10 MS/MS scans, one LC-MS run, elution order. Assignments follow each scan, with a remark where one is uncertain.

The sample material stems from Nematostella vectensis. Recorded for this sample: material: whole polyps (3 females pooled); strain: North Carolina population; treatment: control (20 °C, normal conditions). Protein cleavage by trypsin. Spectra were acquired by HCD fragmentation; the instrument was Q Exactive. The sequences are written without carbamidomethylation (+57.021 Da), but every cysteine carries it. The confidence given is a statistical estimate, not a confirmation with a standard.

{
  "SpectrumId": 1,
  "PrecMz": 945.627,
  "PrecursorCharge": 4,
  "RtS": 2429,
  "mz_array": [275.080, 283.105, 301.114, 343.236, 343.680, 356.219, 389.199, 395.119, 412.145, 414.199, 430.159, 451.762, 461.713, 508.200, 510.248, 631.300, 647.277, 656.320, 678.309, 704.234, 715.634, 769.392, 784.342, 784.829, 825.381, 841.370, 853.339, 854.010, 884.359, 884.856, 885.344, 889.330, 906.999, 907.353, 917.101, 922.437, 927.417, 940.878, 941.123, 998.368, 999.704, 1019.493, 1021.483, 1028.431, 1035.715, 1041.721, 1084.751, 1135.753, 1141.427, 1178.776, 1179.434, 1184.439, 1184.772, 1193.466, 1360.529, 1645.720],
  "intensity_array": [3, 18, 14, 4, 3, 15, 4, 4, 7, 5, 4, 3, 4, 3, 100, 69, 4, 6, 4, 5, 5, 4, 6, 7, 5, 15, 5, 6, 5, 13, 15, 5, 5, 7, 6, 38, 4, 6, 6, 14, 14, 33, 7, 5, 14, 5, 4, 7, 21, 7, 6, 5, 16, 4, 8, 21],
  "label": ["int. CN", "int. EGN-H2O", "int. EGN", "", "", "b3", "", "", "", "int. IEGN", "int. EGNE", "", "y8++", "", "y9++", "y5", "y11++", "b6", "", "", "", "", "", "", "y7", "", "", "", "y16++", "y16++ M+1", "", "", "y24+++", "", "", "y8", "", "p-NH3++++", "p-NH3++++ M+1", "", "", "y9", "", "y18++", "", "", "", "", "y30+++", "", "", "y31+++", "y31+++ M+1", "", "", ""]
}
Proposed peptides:
  IIEGNEQCDCGDEN(+0.98)SCKAEGGCCNPPGHPQACR with an M+2 precursor: very weak
  IIEGNEQCDCGDENSCKAEGGCCNPPGHPQACR with an M+3 precursor: very weak
  IIEGNEQ(+0.98)CDCGDENSCKAEGGCCNPPGHPQACR with an M+2 precursor: very weak
  IIEGN(+0.98)EQCDCGDENSCKAEGGCCNPPGHPQACR with an M+2 precursor: very weak
The 1 Da shift has two readings: isotope or deamidation.
Observed mass: 3778.479 Da (M+2 peak)

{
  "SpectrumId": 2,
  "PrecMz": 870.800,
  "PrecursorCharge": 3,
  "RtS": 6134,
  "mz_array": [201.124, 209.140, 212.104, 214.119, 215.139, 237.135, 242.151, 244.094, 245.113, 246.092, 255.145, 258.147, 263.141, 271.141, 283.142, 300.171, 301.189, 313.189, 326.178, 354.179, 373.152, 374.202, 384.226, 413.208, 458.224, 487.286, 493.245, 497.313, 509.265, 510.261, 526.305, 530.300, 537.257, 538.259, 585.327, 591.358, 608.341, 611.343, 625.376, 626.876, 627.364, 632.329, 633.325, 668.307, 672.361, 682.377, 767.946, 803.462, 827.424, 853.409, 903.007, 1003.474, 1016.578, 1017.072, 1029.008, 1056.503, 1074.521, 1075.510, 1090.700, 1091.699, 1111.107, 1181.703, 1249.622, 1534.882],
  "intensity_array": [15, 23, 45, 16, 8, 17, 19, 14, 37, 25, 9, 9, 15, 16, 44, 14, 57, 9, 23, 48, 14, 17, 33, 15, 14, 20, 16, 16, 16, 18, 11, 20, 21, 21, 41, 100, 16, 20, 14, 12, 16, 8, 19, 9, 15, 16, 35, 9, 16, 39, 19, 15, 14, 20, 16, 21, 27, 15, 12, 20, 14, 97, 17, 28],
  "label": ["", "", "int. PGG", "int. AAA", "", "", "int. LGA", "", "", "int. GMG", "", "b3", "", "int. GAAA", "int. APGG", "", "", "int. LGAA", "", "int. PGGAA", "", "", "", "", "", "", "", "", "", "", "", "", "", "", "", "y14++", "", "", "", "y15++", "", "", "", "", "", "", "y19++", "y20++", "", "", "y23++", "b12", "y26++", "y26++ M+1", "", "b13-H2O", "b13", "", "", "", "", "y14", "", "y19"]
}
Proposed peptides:
  LGSMGMGGLGAAAPGGAAPGGGAGGLLGGLKK with an M+2 precursor: weak
Observed mass: 2609.378 Da (M+2 peak)

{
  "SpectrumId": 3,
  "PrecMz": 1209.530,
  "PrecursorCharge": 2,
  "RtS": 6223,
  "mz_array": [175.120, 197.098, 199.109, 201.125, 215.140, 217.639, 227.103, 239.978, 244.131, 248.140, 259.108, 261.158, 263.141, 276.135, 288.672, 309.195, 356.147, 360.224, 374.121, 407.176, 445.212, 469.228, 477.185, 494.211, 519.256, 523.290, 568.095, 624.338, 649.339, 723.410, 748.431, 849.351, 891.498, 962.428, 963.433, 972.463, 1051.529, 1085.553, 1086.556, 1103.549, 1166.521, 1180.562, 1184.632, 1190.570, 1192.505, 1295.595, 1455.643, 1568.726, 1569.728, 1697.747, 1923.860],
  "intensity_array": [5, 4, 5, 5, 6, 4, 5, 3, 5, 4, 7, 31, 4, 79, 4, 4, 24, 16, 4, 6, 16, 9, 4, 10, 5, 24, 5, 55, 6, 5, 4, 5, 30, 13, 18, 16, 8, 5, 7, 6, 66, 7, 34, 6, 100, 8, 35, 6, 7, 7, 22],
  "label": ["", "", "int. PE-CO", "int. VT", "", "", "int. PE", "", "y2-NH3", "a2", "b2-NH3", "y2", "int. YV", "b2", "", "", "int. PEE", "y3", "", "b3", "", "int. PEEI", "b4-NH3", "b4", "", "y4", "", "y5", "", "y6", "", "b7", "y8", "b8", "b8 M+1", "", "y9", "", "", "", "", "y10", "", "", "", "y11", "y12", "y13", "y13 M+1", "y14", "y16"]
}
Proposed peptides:
  FQMSPEEICDECPAVTYVNK with an M+1 precursor: very strong
Mods: only the fixed ones; Theoretical neutral mass: 2416.0385 Da; Observed mass: 2417.045 Da (M+1 peak); Order taken from the database: F1-Q2, P5-E6, P13-A14, N19-K20

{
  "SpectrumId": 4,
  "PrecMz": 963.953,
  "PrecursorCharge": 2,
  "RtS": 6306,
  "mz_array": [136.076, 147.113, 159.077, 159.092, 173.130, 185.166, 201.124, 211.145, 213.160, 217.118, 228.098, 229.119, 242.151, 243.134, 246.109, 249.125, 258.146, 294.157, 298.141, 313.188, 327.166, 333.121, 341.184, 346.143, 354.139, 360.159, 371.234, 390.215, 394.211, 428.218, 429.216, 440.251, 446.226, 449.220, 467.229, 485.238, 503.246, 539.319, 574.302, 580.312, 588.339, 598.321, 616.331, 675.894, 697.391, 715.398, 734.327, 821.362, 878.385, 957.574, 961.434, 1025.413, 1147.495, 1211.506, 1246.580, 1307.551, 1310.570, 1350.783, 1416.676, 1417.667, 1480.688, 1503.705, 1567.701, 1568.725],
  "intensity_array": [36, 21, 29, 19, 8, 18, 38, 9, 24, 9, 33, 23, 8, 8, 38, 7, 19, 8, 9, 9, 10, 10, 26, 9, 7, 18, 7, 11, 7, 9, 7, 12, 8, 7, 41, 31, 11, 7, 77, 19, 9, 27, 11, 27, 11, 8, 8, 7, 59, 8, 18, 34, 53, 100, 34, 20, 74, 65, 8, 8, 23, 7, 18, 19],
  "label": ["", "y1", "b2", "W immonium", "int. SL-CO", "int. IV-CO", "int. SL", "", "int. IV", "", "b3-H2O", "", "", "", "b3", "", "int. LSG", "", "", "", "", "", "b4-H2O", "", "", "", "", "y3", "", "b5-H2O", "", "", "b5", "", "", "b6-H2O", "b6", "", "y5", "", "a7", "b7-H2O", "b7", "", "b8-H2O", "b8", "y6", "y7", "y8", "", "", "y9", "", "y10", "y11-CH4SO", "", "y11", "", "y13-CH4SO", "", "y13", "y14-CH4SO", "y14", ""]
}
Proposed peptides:
  SASLSGIVWM(+15.99)GSCPSGWK with an M+1 precursor: very strong
Mods: oxidation on M10; Theoretical neutral mass: 1924.8812 Da; Observed mass: 1925.891 Da (M+1 peak); Order taken from the database: S1-A2, P14-S15, G16-W17

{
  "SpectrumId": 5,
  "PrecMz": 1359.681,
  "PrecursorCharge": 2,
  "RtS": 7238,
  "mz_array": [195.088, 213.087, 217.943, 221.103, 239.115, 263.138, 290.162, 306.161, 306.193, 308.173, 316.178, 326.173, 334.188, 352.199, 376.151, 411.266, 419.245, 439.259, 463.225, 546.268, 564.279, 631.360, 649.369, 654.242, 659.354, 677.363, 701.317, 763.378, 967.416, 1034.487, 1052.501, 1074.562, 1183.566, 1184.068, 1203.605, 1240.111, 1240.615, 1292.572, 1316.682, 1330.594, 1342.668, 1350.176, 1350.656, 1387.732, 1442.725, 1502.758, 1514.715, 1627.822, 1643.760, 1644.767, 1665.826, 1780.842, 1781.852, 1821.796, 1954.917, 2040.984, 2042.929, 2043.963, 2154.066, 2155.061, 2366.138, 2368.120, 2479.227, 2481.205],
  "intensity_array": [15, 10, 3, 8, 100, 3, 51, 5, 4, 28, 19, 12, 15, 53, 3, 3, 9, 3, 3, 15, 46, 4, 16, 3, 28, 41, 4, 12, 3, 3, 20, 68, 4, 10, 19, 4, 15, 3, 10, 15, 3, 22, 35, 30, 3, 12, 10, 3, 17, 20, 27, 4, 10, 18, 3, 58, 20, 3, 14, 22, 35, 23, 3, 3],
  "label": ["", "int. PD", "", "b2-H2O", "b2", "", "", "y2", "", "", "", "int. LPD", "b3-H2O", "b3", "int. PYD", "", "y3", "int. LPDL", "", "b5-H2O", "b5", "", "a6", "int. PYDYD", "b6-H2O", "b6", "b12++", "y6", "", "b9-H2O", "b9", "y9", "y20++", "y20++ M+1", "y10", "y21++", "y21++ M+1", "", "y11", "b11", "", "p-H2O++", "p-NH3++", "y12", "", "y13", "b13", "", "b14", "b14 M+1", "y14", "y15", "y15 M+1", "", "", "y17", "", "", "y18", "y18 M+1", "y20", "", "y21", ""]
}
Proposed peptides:
  HTLPDLPYDYDALEPTINTEIMR with an M+1 precursor: strong
Mods: none; Theoretical neutral mass: 2716.3054 Da; Observed mass: 2717.347 Da (M+1 peak); Order taken from the database: H1-T2, P4-D5, P7-Y8, P15-I17, N18-E20, M22-R23

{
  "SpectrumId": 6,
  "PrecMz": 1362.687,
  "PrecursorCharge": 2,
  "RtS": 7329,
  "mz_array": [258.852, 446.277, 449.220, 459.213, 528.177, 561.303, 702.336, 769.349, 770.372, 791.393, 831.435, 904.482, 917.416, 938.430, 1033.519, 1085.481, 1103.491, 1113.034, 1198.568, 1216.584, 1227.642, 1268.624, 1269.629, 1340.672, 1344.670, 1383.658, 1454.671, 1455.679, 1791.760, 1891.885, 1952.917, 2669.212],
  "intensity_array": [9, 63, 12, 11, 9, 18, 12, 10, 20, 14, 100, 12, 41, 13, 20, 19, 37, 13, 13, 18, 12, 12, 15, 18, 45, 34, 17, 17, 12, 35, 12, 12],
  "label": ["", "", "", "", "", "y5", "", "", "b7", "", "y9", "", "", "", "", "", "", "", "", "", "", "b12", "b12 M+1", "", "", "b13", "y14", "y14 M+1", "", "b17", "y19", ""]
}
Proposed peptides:
  AQALDRDGNLVDDFVFDGGVGEIGSR with an M+2 precursor: weak
Observed mass: 2723.359 Da (M+2 peak)

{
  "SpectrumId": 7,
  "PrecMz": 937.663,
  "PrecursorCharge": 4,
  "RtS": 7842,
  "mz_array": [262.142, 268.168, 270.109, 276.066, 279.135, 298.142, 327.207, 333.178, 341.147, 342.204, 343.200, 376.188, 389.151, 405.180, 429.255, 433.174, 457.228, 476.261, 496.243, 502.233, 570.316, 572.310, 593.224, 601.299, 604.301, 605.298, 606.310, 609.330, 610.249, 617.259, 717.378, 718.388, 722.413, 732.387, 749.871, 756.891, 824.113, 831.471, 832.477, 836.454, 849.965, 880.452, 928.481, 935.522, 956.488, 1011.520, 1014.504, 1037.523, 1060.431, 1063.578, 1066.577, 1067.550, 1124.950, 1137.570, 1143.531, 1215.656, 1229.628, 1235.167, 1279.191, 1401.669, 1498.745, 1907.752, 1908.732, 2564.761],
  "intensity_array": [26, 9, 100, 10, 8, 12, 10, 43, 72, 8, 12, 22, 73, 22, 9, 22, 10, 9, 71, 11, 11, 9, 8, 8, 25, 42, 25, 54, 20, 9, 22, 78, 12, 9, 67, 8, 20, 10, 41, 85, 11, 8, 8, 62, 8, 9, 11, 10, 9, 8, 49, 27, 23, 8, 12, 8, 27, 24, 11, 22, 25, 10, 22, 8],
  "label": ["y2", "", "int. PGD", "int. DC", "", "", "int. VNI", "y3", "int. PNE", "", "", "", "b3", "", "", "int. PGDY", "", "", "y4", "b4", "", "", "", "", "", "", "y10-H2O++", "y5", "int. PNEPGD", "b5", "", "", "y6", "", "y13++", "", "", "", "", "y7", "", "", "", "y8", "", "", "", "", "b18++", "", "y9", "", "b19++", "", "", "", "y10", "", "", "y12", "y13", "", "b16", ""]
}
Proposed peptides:
  IDCIDN(+0.98)GDGSCDVHYWPNEPGDYMVNILYADK with an M+1 precursor: weak
  IDCIDNGDGSCDVHYWPNEPGDYMVNILYADK with an M+2 precursor: weak
The 1 Da shift has two readings: isotope or deamidation.
Observed mass: 3746.623 Da (M+1 peak)

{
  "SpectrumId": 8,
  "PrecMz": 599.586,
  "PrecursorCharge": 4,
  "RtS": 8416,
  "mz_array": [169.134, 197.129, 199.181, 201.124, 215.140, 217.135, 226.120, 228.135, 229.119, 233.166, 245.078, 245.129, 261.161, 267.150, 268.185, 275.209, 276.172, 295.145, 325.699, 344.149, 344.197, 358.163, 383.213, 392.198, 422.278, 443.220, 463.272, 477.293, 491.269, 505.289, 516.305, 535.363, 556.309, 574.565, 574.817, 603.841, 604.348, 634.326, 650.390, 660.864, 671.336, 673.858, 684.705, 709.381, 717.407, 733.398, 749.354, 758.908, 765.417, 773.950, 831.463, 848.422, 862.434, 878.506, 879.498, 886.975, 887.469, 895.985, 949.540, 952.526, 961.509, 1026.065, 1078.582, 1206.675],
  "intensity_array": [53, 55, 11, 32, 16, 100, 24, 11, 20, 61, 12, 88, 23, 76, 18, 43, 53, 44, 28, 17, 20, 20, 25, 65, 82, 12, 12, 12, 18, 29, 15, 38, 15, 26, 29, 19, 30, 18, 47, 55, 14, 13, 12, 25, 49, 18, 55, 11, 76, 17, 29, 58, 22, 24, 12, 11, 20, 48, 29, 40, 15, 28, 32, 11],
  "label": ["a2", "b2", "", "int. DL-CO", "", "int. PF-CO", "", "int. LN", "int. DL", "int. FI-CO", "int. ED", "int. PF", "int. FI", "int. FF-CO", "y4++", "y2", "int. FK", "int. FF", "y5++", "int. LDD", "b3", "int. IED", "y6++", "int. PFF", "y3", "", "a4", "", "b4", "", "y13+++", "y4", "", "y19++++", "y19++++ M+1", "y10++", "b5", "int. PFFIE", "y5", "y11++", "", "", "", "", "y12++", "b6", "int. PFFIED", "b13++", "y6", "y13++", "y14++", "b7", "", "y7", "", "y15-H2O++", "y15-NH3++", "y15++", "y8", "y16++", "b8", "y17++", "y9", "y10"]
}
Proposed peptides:
  VPFFIEDLLNKEALDDIFKK with an M+1 precursor: very strong
Mods: none; Theoretical neutral mass: 2393.2882 Da; Observed mass: 2394.315 Da (M+1 peak); Order taken from the database: none

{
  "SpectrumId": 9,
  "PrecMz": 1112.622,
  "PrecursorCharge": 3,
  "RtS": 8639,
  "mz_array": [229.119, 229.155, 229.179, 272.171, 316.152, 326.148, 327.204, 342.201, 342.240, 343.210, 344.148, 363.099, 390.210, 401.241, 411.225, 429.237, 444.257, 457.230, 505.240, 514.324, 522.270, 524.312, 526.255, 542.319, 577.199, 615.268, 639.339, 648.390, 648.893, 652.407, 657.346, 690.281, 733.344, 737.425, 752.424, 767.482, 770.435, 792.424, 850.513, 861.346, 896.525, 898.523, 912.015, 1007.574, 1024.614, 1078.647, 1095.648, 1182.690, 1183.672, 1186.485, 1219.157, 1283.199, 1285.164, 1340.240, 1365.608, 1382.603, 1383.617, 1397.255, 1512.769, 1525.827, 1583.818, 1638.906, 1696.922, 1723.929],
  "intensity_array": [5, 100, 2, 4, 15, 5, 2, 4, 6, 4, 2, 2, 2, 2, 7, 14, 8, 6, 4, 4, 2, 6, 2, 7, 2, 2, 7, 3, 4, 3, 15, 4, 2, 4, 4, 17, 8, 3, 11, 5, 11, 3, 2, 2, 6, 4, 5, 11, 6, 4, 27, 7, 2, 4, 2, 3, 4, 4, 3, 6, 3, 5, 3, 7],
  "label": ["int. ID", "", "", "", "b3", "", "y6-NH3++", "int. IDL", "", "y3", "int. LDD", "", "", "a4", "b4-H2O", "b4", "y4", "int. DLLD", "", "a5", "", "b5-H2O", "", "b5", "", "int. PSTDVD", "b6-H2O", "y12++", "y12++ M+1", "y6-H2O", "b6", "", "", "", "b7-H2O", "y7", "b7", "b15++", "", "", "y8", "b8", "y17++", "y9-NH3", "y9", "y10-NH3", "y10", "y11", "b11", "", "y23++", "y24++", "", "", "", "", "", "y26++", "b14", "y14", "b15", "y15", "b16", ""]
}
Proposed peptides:
  SIDLLDLKPSTDVDAILDDISAKEPLITPAR with an M+1 precursor: strong
Mods: none; Theoretical neutral mass: 3333.7919 Da; Observed mass: 3334.844 Da (M+1 peak); Order taken from the database: S1-D3, P9-T11, D12-D14, P25-I27, P29-R31

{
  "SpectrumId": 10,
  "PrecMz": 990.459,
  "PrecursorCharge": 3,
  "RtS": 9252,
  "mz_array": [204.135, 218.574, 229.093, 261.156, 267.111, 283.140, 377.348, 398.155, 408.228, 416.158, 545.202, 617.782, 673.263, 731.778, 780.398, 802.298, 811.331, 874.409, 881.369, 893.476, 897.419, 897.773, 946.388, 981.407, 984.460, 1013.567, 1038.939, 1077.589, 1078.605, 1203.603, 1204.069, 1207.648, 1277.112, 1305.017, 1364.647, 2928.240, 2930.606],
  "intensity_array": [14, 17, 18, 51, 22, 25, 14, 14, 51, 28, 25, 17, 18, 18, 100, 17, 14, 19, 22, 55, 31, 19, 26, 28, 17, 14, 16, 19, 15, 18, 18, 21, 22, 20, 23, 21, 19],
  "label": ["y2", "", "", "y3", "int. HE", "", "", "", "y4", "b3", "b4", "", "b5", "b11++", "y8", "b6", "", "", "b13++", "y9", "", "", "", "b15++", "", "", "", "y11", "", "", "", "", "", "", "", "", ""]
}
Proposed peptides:
  YDHEQEEEMRDWIEALLGESVFGGK with an M+2 precursor: very strong
Mods: none; Theoretical neutral mass: 2966.3393 Da; Observed mass: 2968.355 Da (M+2 peak); Order taken from the database: Y1-H3, E7-D11, W12-I13, G18-V21, G24-K25